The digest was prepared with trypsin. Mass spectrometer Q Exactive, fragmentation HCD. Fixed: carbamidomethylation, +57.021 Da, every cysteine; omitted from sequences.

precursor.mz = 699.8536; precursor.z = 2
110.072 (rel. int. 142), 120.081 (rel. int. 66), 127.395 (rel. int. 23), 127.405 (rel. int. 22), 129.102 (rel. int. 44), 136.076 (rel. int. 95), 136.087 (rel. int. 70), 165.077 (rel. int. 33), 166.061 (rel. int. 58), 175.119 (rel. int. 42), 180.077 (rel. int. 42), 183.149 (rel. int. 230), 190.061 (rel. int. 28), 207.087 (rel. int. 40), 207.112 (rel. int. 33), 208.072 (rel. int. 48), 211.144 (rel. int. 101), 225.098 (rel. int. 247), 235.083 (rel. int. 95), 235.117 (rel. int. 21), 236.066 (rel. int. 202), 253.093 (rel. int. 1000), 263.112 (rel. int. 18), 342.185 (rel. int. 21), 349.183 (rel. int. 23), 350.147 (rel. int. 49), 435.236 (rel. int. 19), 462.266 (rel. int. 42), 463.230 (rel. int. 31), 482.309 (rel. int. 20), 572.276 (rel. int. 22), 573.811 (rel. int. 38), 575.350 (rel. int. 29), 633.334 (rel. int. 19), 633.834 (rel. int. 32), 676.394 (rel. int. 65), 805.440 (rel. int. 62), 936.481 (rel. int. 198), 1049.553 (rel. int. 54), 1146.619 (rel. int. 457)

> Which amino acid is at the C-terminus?
R = arginine.

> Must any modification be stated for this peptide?
None to report.

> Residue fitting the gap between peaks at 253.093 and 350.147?
Observed difference: 97.054. Matching residue: proline (P). Residue mass: 97.053.

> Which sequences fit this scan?
DHPIMETILSSR (secure)

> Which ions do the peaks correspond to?
110.072 = Imm-H | 175.119 = y1 | 183.149 = int. PI-CO | 211.144 = int. PI | 225.098 = a2 | 235.083 = b2-H2O | 235.117 = int. HP | 253.093 = b2 | 342.185 = int. PIM | 349.183 = y3 | 350.147 = b3 | 435.236 = a4 | 462.266 = y4 | 463.230 = b4 | 572.276 = int. PIMET | 573.811 = y10 2+ | 575.350 = y5 | 633.334 = y11-H2O 2+ | 633.834 = y11-NH3 2+ | 676.394 = y6 | 805.440 = y7 | 936.481 = y8 | 1146.619 = y10

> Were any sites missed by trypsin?
Zero.